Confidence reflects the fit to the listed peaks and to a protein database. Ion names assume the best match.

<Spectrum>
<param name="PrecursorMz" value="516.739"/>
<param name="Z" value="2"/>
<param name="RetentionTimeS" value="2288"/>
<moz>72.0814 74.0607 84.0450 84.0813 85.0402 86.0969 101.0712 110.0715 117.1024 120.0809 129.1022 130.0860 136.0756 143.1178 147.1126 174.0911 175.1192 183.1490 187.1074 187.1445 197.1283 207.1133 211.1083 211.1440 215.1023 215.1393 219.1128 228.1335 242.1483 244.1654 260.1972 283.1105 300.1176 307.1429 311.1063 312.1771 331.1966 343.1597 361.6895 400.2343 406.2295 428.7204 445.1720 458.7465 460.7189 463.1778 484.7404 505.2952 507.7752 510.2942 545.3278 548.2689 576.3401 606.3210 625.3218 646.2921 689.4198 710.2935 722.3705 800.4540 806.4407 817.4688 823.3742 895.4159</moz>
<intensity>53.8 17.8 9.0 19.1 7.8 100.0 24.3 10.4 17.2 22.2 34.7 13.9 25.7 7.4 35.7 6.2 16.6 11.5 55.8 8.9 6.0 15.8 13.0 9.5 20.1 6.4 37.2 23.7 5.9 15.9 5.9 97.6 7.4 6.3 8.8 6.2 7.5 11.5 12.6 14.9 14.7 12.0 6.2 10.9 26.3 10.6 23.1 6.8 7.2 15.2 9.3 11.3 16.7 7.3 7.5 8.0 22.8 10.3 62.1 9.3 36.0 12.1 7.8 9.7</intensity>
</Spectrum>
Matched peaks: y1 +K 147.11, y2 +L 260.20, y4 +SY 510.29, y5 +D 625.32, y6 +P 722.37, y6++ 361.69, b2 +M[Oxidation]Y 311.11, y1-H2O 129.10, y1-NH3 130.09, y3-NH3 406.23, a2 283.11, precursor-CH4SO++ 484.74, PDS internal 300.12, K-NH3 immonium 84.08, L/I immonium 86.10, Y immonium 136.08
Proposed sequence: M[Oxidation]YPDSYLK
ID confidence: confident
Could also be: none found
Mods: oxidation on M1
Formula: C47H69N9O15S
Monoisotopic mass: 1031.4634 Da
From protein: Membrane metallo-endopeptidase-like 1 (A0A7M7H6E2)
Residues: 498-505
Taxon: Nasonia vitripennis
Looks chimeric with: DVQLAVSTAK (2+, m/z 516.29): b2 215.10, b3 343.16, y5 505.30, y6 576.34, y7 689.42

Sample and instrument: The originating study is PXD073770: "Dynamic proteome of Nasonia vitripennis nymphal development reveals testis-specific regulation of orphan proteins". Sample from Nasonia vitripennis. Proteins were subjected to digestion with trypsin. The experiment used Q Exactive HF as its mass spectrometer.